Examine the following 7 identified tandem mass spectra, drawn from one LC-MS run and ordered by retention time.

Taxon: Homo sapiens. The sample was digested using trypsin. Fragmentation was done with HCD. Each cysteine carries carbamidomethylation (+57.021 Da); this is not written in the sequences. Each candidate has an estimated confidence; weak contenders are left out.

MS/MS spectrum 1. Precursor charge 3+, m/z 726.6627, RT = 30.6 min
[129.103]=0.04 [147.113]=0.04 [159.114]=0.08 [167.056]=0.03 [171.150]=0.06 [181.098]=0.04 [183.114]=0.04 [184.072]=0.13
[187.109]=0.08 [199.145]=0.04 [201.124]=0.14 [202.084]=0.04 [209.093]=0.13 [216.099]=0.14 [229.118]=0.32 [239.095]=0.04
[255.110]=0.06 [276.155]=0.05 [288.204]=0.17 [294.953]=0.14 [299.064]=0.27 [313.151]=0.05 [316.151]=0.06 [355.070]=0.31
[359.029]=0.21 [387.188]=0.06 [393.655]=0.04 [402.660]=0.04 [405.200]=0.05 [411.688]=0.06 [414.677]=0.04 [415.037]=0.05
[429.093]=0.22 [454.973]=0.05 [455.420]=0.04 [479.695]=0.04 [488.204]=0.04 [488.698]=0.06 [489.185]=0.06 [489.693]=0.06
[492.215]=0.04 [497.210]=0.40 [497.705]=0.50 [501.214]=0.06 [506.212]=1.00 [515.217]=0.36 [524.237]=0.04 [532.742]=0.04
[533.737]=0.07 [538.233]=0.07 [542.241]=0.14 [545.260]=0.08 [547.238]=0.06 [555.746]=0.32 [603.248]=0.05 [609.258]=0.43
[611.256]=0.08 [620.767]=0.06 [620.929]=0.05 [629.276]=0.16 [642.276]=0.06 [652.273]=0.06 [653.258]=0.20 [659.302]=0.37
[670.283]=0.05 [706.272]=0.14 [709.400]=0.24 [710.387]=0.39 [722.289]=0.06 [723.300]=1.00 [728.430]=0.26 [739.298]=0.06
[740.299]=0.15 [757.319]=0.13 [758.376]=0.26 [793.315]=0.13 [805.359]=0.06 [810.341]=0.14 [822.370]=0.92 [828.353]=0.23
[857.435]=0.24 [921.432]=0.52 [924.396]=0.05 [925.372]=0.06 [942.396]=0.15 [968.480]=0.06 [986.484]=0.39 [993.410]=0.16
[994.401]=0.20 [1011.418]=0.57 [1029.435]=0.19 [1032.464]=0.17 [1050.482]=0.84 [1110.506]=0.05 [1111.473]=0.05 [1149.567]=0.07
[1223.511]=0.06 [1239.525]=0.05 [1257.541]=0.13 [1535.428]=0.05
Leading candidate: QPSQNDSANSVEVVNGM[Oxidation]EEK
How sure: 99%
Alternative assignments: none
Fragment assignments: 129.103 (y1-H2O), 147.113 (y1), 159.114 (SV-CO internal), 171.150 (VV-CO internal), 184.072 (NS-H2O internal), 187.109 (SV internal), 199.145 (VV internal), 201.124 (VE-CO internal), 202.084 (NS internal), 209.093 (b2-NH3), 216.099 (SQ internal), 229.118 (VE internal), 276.155 (y2), 313.151 (b3), 316.151 (SVE internal), 387.188 (y3-H2O), 405.200 (y3), 411.688 (y7(2+)), 538.233 (b5-NH3), 545.260 (y5-CH4SO), 609.258 (y5), 652.273 (b6-H2O), 653.258 (b6-NH3), 659.302 (y6-CH4SO), 670.283 (b6), 706.272 (y6-NH3), 723.300 (y6), 739.298 (b7-H2O), 757.319 (b7), 758.376 (y7-CH4SO), 810.341 (b8-H2O), 822.370 (y7), 828.353 (b8), 857.435 (y8-CH4SO), 921.432 (y8), 925.372 (b9-NH3), 942.396 (b9), 986.484 (y9-CH4SO), 1011.418 (b10-H2O), 1029.435 (b10), 1032.464 (y9-H2O), 1050.482 (y9), 1111.473 (b11-NH3), 1239.525 (b12-H2O), 1257.541 (b12)

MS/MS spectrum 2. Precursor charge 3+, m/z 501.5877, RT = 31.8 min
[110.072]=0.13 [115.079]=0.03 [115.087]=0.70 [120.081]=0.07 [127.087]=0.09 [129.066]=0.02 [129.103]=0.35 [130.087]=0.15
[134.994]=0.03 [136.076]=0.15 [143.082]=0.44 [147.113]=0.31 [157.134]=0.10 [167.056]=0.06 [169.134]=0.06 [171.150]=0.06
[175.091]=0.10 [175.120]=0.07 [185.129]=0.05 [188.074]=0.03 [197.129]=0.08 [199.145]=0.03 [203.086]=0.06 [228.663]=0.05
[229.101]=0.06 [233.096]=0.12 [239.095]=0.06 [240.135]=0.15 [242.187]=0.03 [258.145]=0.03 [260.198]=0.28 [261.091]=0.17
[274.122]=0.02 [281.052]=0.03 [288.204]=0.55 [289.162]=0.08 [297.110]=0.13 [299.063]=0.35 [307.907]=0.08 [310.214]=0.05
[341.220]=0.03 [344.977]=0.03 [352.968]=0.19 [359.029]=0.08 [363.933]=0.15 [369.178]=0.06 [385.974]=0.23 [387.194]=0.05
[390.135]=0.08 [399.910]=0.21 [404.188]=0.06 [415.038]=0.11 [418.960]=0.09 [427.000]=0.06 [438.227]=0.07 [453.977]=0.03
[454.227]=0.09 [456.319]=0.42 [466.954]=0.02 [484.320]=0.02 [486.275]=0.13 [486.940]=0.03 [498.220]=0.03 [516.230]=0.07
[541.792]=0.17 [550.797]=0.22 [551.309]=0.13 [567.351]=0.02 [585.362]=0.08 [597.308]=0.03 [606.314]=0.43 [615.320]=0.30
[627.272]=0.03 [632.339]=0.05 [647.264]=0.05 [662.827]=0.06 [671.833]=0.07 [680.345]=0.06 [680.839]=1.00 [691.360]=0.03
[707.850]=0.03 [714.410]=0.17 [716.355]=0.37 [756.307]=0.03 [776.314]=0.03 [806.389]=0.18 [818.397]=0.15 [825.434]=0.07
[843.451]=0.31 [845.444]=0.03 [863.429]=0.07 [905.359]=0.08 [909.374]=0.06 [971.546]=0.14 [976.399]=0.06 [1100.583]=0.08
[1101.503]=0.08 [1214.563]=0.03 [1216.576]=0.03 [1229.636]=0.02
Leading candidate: AAMQ[Deamidated]EKEEEPVIK
How sure: 99%
Alternative assignments: none
Fragment assignments: 115.087 (a2), 129.103 (y1-H2O), 130.087 (y1-NH3), 143.082 (b2), 147.113 (y1), 169.134 (PV-CO internal), 175.091 (AM-CO internal), 197.129 (PV internal), 203.086 (AM internal), 228.663 (y4(2+)), 233.096 (MQ[Deamidated]-CO internal), 240.135 (EK-H2O internal), 242.187 (y2-H2O), 258.145 (EK internal), 260.198 (y2), 261.091 (MQ[Deamidated] internal), 274.122 (b3), 310.214 (PVI internal), 390.135 (MQ[Deamidated]E internal), 454.227 (y11(3+)), 456.319 (y4), 486.275 (y8(2+)), 516.230 (Q[Deamidated]EKE internal), 541.792 (y9-H2O(2+)), 550.797 (y9(2+)), 567.351 (y5-H2O), 585.362 (y5), 606.314 (y10-H2O(2+)), 615.320 (y10(2+)), 671.833 (y11-H2O(2+)), 680.839 (y11(2+)), 707.850 (y12-NH3(2+)), 714.410 (y6), 716.355 (y12(2+)), 825.434 (y7-H2O), 843.451 (y7), 971.546 (y8), 1100.583 (y9), 1229.636 (y10)

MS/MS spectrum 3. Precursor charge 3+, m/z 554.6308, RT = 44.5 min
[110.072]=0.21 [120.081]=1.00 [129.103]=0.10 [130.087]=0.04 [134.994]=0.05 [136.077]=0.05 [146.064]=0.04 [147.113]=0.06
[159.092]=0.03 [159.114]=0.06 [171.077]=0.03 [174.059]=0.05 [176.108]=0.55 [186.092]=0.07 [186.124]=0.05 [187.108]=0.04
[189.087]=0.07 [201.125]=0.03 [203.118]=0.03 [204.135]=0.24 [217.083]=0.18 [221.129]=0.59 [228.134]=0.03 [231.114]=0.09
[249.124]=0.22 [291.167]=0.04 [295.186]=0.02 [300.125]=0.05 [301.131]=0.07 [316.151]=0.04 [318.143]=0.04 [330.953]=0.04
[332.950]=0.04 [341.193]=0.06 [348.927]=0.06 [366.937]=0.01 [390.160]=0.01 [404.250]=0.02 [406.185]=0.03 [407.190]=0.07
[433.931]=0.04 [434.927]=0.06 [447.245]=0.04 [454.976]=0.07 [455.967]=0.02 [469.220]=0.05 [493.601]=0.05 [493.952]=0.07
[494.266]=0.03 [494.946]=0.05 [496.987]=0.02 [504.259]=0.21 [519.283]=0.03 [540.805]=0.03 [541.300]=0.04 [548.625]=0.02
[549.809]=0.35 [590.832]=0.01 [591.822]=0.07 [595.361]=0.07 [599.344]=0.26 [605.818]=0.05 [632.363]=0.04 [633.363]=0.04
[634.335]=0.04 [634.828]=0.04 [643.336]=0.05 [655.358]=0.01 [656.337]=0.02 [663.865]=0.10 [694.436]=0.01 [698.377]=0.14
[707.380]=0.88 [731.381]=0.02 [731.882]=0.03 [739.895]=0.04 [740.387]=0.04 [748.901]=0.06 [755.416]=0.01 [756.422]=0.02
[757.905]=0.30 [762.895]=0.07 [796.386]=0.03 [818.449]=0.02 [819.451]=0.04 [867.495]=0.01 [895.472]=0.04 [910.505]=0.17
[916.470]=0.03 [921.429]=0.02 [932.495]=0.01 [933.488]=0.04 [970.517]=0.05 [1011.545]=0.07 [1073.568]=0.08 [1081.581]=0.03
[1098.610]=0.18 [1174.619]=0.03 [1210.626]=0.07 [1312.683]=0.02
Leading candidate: FTSEVPIRLDYHGK
How sure: 99%
Alternative assignments: none
Fragment assignments: 110.072 (imm H), 120.081 (imm F), 129.103 (y1-H2O), 130.087 (y1-NH3), 136.077 (imm Y), 147.113 (y1), 171.077 (TS-H2O internal), 186.124 (y2-H2O), 187.108 (y2-NH3), 189.087 (TS internal), 204.135 (y2), 217.083 (SE internal), 221.129 (a2), 231.114 (b2-H2O), 249.124 (b2), 301.131 (YH internal), 316.151 (SEV internal), 318.143 (b3-H2O), 341.193 (y3), 504.259 (y4), 540.805 (y9-H2O(2+)), 541.300 (y9-NH3(2+)), 548.625 (p-H2O(3+)), 549.809 (y9(2+)), 590.832 (y10-NH3(2+)), 595.361 (PIRLD internal), 599.344 (y10(2+)), 655.358 (y11-NH3(2+)), 663.865 (y11(2+)), 698.377 (y12-H2O(2+)), 707.380 (y12(2+)), 748.901 (y13-H2O(2+)), 757.905 (y13(2+)), 1081.581 (y9-NH3), 1098.610 (y9)

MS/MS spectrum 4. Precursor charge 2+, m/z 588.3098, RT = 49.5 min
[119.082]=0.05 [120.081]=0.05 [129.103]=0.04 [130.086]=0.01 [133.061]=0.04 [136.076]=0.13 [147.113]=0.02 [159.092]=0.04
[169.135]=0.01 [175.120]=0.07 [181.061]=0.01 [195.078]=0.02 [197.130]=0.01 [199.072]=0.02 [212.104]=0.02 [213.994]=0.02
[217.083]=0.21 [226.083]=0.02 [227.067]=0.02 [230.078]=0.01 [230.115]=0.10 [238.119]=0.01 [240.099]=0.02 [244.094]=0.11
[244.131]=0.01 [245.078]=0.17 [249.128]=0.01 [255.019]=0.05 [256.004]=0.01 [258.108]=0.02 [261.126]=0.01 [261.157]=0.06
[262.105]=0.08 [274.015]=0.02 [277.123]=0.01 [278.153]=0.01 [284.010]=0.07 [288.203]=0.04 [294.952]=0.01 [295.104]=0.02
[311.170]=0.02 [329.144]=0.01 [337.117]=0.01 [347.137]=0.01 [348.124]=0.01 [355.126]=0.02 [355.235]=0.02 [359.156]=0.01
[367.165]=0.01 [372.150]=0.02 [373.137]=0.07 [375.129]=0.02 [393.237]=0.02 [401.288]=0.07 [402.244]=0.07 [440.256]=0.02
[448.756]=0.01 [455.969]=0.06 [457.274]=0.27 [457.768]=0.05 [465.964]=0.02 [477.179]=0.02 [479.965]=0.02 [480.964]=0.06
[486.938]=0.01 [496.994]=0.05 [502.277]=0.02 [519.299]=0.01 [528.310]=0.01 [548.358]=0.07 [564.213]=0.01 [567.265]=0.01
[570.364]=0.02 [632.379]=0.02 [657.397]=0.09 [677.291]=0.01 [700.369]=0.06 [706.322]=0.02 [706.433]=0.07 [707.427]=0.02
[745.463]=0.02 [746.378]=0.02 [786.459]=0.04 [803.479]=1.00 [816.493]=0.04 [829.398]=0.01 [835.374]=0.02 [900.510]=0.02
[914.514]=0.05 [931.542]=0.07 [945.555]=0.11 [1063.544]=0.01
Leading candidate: DQ[Deamidated]QPGTFLLR
How sure: 95%
Alternative assignments: none
Fragment assignments: 120.081 (imm F), 175.120 (y1), 217.083 (a2), 227.067 (b2-H2O), 230.115 (Q[Deamidated]Q-CO internal), 245.078 (b2), 258.108 (Q[Deamidated]Q internal), 288.203 (y2), 355.126 (b3-H2O), 373.137 (b3), 393.237 (y7-H2O(2+)), 401.288 (y3), 402.244 (y7(2+)), 548.358 (y4), 632.379 (y5-NH3), 706.433 (y6), 786.459 (y7-NH3), 803.479 (y7), 914.514 (y8-NH3), 931.542 (y8)

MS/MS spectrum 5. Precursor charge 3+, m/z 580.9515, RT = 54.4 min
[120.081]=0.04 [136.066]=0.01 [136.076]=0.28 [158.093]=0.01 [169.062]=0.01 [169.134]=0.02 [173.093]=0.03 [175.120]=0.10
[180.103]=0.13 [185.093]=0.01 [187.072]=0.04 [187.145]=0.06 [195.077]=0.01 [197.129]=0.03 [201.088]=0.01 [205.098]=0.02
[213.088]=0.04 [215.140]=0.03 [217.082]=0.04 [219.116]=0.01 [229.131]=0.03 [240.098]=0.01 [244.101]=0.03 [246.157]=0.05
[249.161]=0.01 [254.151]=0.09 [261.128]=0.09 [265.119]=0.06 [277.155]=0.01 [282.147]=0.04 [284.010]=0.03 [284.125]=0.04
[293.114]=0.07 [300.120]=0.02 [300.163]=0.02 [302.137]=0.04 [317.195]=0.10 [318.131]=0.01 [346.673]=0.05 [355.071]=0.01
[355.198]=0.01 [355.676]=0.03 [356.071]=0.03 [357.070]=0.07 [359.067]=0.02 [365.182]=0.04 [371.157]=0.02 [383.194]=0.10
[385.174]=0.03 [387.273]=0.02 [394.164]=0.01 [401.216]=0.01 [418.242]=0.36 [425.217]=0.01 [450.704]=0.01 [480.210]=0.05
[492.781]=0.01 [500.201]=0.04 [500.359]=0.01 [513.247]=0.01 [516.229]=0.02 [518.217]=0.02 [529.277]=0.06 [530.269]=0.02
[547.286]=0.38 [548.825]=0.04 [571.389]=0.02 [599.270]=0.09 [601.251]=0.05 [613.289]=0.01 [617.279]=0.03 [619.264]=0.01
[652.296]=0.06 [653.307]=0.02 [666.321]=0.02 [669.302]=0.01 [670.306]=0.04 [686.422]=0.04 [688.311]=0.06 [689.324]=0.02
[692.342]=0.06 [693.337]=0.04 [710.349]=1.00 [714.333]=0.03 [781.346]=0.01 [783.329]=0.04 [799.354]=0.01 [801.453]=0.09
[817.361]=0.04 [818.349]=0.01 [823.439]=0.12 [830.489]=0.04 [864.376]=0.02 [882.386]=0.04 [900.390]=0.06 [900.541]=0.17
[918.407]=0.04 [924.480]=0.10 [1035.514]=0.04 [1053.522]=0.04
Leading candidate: EGITDTAQ[Deamidated]TIYETAAR
How sure: 99%
Alternative assignments: none
Fragment assignments: 136.076 (imm Y), 158.093 (y1-NH3), 169.062 (b2-H2O), 173.093 (TA internal), 175.120 (y1), 187.072 (b2), 187.145 (IT-CO internal), 197.129 (IT-H2O internal), 201.088 (AQ[Deamidated] internal), 215.140 (IT internal), 217.082 (TD internal), 229.131 (y2-NH3), 246.157 (y2), 249.161 (IY-CO internal), 265.119 (YE-CO internal), 277.155 (IY internal), 282.147 (b3-H2O), 284.125 (TAQ[Deamidated]-H2O internal), 293.114 (YE internal), 300.120 (TDT-H2O internal), 302.137 (TAQ[Deamidated] internal), 317.195 (y3), 318.131 (TDT internal), 346.673 (y6-H2O(2+)), 355.676 (y6(2+)), 383.194 (b4-H2O), 394.164 (YET internal), 401.216 (y4-NH3), 418.242 (y4), 516.229 (b5), 529.277 (y5-H2O), 547.286 (y5), 599.270 (b6-H2O), 617.279 (b6), 670.306 (b7-H2O), 688.311 (b7), 692.342 (y6-H2O), 710.349 (y6), 799.354 (b8-H2O), 817.361 (b8), 823.439 (y7), 900.390 (b9-H2O), 918.407 (b9), 924.480 (y8), 1035.514 (y9-H2O), 1053.522 (y9)

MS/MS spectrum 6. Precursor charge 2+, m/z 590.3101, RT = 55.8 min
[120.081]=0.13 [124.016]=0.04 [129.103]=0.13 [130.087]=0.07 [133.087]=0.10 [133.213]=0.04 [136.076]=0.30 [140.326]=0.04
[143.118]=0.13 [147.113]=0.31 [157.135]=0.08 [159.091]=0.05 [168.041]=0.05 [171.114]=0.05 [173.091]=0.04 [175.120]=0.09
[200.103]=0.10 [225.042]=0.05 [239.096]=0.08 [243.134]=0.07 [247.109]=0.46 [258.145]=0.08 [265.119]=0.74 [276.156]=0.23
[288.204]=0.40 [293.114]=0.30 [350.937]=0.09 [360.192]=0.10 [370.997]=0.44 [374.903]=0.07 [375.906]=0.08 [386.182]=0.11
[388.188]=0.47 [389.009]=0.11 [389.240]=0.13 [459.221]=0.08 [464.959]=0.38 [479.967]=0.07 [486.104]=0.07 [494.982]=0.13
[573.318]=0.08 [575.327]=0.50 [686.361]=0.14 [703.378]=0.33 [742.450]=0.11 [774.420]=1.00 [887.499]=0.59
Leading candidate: Q[Deamidated]YLAQWLEK
How sure: 99%
Alternative assignments: none
Fragment assignments: 129.103 (y1-H2O), 130.087 (y1-NH3), 136.076 (imm Y), 147.113 (y1), 159.091 (imm W), 200.103 (AQ internal), 243.134 (LE internal), 258.145 (y2-H2O), 265.119 (a2), 276.156 (y2), 293.114 (b2), 386.182 (AQW internal), 388.188 (b3-H2O), 389.240 (y3), 459.221 (b4-H2O), 703.378 (y5), 774.420 (y6), 887.499 (y7)

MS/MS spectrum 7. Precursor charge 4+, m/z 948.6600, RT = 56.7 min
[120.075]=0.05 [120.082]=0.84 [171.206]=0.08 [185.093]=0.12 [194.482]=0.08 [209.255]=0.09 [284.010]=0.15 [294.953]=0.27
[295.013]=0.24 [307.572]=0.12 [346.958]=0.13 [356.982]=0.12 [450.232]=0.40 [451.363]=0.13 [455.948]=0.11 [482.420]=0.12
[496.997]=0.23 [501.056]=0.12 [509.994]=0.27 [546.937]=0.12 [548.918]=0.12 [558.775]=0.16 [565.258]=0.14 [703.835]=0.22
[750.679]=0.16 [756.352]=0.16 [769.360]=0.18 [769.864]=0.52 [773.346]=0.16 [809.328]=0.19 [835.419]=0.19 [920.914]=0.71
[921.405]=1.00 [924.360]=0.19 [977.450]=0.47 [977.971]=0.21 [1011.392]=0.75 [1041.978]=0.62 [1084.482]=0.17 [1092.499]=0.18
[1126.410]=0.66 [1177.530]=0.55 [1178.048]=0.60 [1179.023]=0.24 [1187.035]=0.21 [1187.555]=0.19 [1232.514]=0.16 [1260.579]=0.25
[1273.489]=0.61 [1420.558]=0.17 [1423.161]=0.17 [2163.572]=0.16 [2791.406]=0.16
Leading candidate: RREPGGYDSSSTLMSSELETTSFFDSDEDDSTSR
How sure: 90%
Alternative assignments: none
Fragment assignments: 120.082 (imm F), 450.232 (y4), 565.258 (y5), 703.835 (b13(2+)), 769.360 (b14(2+)), 809.328 (y7), 920.914 (b17(2+)), 924.360 (y8), 977.450 (b18(2+)), 1011.392 (y9), 1041.978 (b19(2+)), 1092.499 (b20(2+)), 1126.410 (y10), 1177.530 (b22-H2O(2+)), 1273.489 (y11), 1420.558 (y12)